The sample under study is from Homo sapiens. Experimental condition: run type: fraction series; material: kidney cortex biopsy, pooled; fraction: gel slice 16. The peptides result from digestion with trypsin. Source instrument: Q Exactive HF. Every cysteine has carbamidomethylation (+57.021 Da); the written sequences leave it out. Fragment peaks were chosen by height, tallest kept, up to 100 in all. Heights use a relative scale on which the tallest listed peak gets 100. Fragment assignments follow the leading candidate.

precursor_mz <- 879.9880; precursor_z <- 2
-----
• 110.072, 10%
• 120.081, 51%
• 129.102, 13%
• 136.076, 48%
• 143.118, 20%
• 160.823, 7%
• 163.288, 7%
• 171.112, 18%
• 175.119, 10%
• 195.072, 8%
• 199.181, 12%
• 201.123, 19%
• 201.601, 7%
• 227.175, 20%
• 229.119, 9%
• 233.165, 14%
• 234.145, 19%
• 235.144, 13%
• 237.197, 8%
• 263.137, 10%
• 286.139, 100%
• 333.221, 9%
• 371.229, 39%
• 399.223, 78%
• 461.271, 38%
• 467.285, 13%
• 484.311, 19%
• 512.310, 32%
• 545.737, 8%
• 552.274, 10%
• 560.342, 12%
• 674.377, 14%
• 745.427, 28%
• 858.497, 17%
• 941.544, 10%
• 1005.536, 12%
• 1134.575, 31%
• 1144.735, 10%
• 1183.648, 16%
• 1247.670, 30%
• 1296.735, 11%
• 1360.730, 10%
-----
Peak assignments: 234.145: y2 +SK, 461.271: y4 +NL, 560.342: y5 +V, 674.377: y6 +N, 745.427: y7 +A, 858.497: y8 +L, 1005.536: y9 +M[+15.9949], 1134.575: y10 +E, 1247.670: y11 +I, 1360.730: y12 +I, 171.112: b2 +GI, 286.139: b3 +D, 399.223: b4 +I, 512.310: b5 +I, 129.102: y1-H2O, 941.544: y9-CH4SO, 143.118: a2, 371.229: a4, 484.311: a5, 199.181: II-CO internal, 201.123: LS internal, 227.175: II internal, 229.119: ID internal
Match: GIDIIIEM[+15.9949]LANVNLSK (0.99)
Modified residues: oxidation on M8 | Elemental formula: C77H135N19O25S | Bond coverage: 12 of 15 | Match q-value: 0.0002 | Protein: Quinone oxidoreductase (CRYZ, Q08257) | Protein positions: 217-232 | Neutral mass: 1757.961 Da | Residues the ladder does not order: G1-I2, N13-L14, S15-K16